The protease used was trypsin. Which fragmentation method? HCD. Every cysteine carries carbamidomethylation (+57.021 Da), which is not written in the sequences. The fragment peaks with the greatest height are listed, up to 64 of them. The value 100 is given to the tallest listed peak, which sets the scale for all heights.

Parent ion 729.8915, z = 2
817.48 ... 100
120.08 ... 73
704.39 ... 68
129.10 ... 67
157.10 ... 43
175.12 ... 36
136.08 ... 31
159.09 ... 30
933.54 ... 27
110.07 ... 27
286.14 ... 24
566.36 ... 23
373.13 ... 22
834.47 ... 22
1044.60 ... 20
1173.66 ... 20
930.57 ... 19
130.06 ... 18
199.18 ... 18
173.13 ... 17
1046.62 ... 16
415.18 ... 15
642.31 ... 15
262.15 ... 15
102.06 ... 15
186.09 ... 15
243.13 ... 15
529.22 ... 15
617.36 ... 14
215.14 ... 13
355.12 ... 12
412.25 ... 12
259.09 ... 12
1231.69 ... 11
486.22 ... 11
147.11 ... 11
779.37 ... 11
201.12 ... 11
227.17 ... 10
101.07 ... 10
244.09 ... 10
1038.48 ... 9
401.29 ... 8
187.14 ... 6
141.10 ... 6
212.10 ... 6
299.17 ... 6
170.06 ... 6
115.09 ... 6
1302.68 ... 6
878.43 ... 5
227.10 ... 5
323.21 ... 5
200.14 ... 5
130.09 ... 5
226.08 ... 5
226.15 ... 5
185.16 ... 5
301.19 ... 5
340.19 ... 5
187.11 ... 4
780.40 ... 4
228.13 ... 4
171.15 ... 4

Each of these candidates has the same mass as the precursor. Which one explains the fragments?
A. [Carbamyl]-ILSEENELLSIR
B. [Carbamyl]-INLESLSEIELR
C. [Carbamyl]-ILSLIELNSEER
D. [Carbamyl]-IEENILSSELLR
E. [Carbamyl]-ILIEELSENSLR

D fits best.

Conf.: 99%
Peak identities: 102.06 (Imm-E), 129.10 (a1), 157.10 (b1), 173.13 (internal LS-28), 175.12 (y1), 199.18 (internal IL-28), 200.14 (internal NI-28), 201.12 (internal LS), 215.14 (internal EL-28), 226.08 (internal EN-18), 227.17 (internal IL), 228.13 (internal NI), 243.13 (internal EL), 244.09 (internal EN), 259.09 (internal EE), 286.14 (b2), 355.12 (internal EEN-18), 373.13 (internal EEN), 401.29 (y3), 415.18 (b3), 486.22 (internal EENI), 529.22 (b4), 617.36 (y5), 642.31 (b5), 704.39 (y6), 817.48 (y7), 930.57 (y8), 1044.60 (y9), 1173.66 (y10), 1302.68 (y11)